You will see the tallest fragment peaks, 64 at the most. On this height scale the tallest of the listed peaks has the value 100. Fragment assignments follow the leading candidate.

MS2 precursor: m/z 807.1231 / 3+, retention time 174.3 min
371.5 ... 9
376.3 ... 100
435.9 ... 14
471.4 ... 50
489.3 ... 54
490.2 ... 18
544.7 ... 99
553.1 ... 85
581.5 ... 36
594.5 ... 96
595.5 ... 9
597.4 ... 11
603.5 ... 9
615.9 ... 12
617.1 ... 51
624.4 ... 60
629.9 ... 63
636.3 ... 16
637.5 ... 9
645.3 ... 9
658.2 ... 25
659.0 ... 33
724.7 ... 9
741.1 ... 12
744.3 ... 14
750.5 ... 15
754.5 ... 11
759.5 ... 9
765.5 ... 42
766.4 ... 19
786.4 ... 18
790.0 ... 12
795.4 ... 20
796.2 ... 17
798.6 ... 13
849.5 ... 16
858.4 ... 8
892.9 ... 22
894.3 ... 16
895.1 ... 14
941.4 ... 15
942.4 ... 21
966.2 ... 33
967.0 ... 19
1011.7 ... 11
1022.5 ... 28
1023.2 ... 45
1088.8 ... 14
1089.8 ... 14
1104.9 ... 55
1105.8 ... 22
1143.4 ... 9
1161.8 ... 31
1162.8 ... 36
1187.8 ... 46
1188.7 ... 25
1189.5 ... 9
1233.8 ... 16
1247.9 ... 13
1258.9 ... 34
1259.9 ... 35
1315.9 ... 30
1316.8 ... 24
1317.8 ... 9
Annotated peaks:
* 376.3 = y1
* 471.4 = y2-H2O or b7++
* 489.3 = y2
* 490.2 = y2 isotope
* 553.1 = y7++
* 581.5 = y8++
* 594.5 = b9++
* 617.1 = y9++
* 629.9 = b10++
* 636.3 = y3
* 637.5 = y3 isotope
* 754.5 = b13-H2O++
* 765.5 = y4
* 766.4 = y4 isotope
* 892.9 = b15++
* 966.2 = b16++
* 1022.5 = b17++
* 1088.8 = b8
* 1104.9 = y7
* 1105.8 = y7 isotope
* 1161.8 = y8
* 1187.8 = b9
* 1188.7 = b9 isotope
* 1258.9 = b10
* 1315.9 = b11
* 1316.8 = b11 isotope
Best match: (+229.16)-LTPAEEAFVAGPLEEFLK(+229.16)
P(correct): 99%
Chemical formula: C108[13C]8H181N21[15N]2O32 | Theoretical neutral mass: 2418.3452 Da | Mass error: +0.9 ppm | Explained intensity: 58% | Backbone bonds with an ion: 8 of 17 | Observed mass: 2418.347 Da

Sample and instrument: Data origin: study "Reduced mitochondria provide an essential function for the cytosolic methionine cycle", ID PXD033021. The sample comes from Paratrimastix pyriformis. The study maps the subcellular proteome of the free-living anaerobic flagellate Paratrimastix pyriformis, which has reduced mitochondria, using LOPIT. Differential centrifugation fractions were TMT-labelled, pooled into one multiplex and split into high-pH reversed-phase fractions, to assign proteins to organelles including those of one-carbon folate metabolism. Sample details: material: cells; tmt channels: differential centrifugation subcellular fractions (LOPIT). The protease here was trypsin. Instrument: Orbitrap Fusion (fragmentation by CID). Expect fragment mass errors of up to 0.5 m/z.